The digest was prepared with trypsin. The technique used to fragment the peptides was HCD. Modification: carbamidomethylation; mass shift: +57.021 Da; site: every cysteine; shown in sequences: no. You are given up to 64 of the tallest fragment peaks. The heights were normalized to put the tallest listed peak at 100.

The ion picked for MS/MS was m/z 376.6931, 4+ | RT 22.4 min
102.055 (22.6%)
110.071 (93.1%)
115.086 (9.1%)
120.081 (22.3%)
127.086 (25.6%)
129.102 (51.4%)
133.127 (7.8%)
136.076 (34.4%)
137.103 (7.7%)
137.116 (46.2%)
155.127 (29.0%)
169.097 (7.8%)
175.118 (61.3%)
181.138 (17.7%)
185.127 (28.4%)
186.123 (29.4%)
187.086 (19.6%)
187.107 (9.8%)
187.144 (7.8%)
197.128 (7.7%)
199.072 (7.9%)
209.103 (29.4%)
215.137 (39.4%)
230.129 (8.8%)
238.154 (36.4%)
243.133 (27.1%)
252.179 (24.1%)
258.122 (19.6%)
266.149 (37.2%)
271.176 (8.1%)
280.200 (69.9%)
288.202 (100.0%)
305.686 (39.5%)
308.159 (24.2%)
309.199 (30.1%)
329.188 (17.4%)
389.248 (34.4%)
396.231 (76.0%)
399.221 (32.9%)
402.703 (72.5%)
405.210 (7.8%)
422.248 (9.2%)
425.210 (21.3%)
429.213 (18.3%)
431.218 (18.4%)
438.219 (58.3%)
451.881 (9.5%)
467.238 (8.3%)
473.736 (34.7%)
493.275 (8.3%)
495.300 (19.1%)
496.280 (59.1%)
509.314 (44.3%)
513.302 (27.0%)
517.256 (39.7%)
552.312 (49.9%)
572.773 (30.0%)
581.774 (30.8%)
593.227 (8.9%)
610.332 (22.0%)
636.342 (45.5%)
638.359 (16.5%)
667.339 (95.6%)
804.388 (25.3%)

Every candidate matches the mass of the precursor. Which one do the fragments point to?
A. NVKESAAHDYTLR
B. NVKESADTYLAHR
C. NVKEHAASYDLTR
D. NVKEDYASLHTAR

The peptide is NVKESAAHDYTLR (A). Matched fragment ions of the b and y series: 11 for A, 5 for B, 5 for C and 3 for D.

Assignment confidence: near certain, 99%
Peak labels: 102.055 -> imm(E) | 110.071 -> imm(H) | 136.076 -> imm(Y) | 175.118 -> y1 | 186.123 -> a2 | 187.144 -> internal TL-CO | 197.128 -> internal TL-H2O | 209.103 -> internal AH | 215.137 -> internal TL | 271.176 -> y2-NH3 | 288.202 -> y2 | 389.248 -> y3 | 402.703 -> y6 2+ | 429.213 -> y7-H2O 2+ | 438.219 -> y7 2+ | 473.736 -> y8 2+ | 517.256 -> y9 2+ | 552.312 -> y4 | 572.773 -> y10-H2O 2+ | 581.774 -> y10 2+ | 667.339 -> y5 | 804.388 -> y6